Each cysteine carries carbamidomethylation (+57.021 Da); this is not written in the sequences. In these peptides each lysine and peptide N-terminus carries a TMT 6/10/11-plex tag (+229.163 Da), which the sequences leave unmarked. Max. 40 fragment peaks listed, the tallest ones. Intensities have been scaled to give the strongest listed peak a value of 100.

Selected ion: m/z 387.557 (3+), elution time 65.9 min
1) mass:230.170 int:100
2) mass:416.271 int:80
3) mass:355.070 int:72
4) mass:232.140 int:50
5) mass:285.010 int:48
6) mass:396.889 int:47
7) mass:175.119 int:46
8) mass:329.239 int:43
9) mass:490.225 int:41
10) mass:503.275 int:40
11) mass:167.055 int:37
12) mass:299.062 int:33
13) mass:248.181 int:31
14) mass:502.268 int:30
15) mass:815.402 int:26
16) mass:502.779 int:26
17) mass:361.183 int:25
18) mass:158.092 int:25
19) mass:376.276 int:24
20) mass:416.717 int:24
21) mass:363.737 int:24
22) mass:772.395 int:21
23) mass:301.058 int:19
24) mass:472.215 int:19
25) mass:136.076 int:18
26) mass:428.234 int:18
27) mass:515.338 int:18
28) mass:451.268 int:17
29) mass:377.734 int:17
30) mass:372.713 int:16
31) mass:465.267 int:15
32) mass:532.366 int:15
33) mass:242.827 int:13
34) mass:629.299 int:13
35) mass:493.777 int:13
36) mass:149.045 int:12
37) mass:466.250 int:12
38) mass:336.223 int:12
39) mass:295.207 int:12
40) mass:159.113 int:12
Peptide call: VSVREEGR
Conf.: 99%
Formula: C45[13C]4H86N15[15N]O16; Calculated mass: 1159.6512 Da; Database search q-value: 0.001; Protein's organism: Homo sapiens
Ion assignments: 175.119 = y1, 232.140 = y2, 361.183 = y3, 490.225 = y4, 416.717 = y7^2, 329.239 = b1, 416.271 = b2, 515.338 = b3, 336.223 = b4^2, 465.267 = b6^2, 493.777 = b7^2, 158.092 = y1-17, 472.215 = y4-18, 629.299 = y5-17, 815.402 = y7-17, 230.170 = whole tag

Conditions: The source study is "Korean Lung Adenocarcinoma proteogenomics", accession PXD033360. The sample analysed here came from Homo sapiens. The sample: material: lung tissue; clinical group: never-smoker lung adenocarcinoma without EGFR or ALK alteration; extract: tryptic peptides, high-pH reversed-phase fraction, global proteome; fraction: 4. The sample was digested using trypsin. Peptides were fragmented with HCD and the spectra were recorded on Q Exactive.